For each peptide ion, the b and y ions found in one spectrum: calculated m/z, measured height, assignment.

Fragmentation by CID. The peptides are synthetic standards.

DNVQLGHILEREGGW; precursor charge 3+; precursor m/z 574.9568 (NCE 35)
- '205.0972','3' y1
- '230.0771','17' b2
- '262.1186','1' y2
- '329.1456','11' b3
- '423.7089','2' y7++
- '439.2299','2' b8++
- '448.1827','2' y4
- '457.2041','3' b4
- '495.7720','7' b9++
- '548.7803','7' y9++
- '560.2933','5' b10++
- '604.2838','4' y5
- '633.8331','53' y11++
- '638.3439','6' b11++
- '697.8624','100' y12++
- '702.8651','6' b12++
- '731.3759','4' b13++
- '733.3264','19' y6
- '747.3966','73' y13++
- '759.8866','16' b14++
- '804.4181','1' y14++
- '846.4105','8' y7
- '877.4526','2' b8
- '959.4945','4' y8

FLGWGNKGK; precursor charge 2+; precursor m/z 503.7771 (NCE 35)
- '204.1343','3' y2
- '261.1598','18' b2
- '318.1812','7' b3
- '332.2292','2' y3
- '345.1901','2' y6++
- '373.7008','39' y7++
- '402.2136','2' b7++
- '430.2429','14' y8++
- '430.7243','9' b8++
- '446.2722','4' y4
- '561.2820','1' b5
- '689.3729','11' y6
- '746.3944','100' y7
- '803.4199','2' b7
- '859.4785','3' y8
- '860.4413','5' b8

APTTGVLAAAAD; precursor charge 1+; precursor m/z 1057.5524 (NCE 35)
- '428.2140','2' b5
- '527.2824','4' b6
- '531.2773','2' y6
- '640.3665','18' b7
- '687.3672','2' y8
- '711.4036','37' b8
- '782.4407','70' b9
- '788.4149','3' y9
- '853.4778','100' b10
- '889.4625','2' y10
- '924.5149','95' b11
- '986.5153','1' y11

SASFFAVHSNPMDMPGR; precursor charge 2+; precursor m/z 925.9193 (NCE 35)
- '329.1932','7' y3
- '460.2337','58' y4
- '540.2453','2' b5
- '571.2475','2' y10++
- '575.2606','8' y5
- '611.2824','6' b6
- '620.7817','2' y11++
- '656.3003','3' y12++
- '706.3011','2' y6
- '710.3508','6' b7
- '729.8345','8' y13++
- '803.3539','49' y7
- '838.8634','2' b16++
- '847.4097','33' b8
- '917.3968','22' y8
- '934.4418','7' b9
- '1004.4288','56' y9
- '1048.4846','20' b10
- '1141.4877','100' y10
- '1240.5562','32' y11
- '1276.5779','4' b12
- '1311.5933','21' y12
- '1391.6049','78' b13
- '1458.6616','5' y13
- '1522.6454','22' b14
- '1676.7196','1' b16

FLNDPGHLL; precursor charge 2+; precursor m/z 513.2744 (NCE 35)
- '245.1860','3' y2
- '261.1598','35' b2
- '375.2027','12' b3
- '382.2449','4' y3
- '383.1981','5' y7++
- '391.1850','3' b7++
- '439.2664','11' y4
- '447.7271','17' b8++
- '490.2296','57' b4
- '536.3191','75' y5
- '644.3038','1' b6
- '651.3461','19' y6
- '765.3890','100' y7
- '781.3628','5' b7
- '878.4730','4' y8
- '894.4468','2' b8

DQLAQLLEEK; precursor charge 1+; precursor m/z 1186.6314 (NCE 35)
- '357.1768','20' b3
- '405.1980','17' y3
- '428.2140','33' b4
- '518.2820','76' y4
- '556.2725','39' b5
- '631.3661','80' y5
- '669.3566','100' b6
- '759.4247','36' y6
- '782.4407','61' b7
- '830.4618','55' y7
- '911.4833','51' b8
- '943.5459','21' y8
- '1040.5259','21' b9
- '1071.6045','27' y9

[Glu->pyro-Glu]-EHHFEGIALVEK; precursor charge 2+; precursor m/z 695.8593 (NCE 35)
- '249.0982','5' b2
- '276.1554','7' y2
- '360.1484','1' b6++
- '365.2289','1' y7++
- '375.2238','7' y3
- '386.1571','14' b3
- '429.7502','1' y8++
- '452.2090','3' b8++
- '488.3079','7' y4
- '503.2844','4' y9++
- '508.7511','2' b9++
- '533.2255','12' b4
- '558.2853','100' b10++
- '559.3450','14' y5
- '571.8138','34' y10++
- '622.8066','5' b11++
- '640.3433','2' y11++
- '662.2681','17' b5
- '672.4291','4' y6
- '719.2896','4' b6
- '729.4505','15' y7
- '832.3737','12' b7
- '858.4931','20' y8
- '903.4108','16' b8
- '1005.5615','25' y9
- '1016.4948','17' b9
- '1115.5632','18' b10
- '1142.6205','5' y10
- '1244.6058','11' b11

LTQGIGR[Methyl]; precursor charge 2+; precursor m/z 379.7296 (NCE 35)
- '189.1346','5' y1
- '215.1390','50' b2
- '246.1561','23' y2
- '272.6637','55' y5++
- '323.1876','18' y6++
- '343.1976','18' b3
- '359.2401','12' y3
- '400.2191','6' b4
- '416.2616','59' y4
- '513.3031','9' b5
- '544.3202','100' y5
- '570.3246','1' b6
- '645.3679','7' y6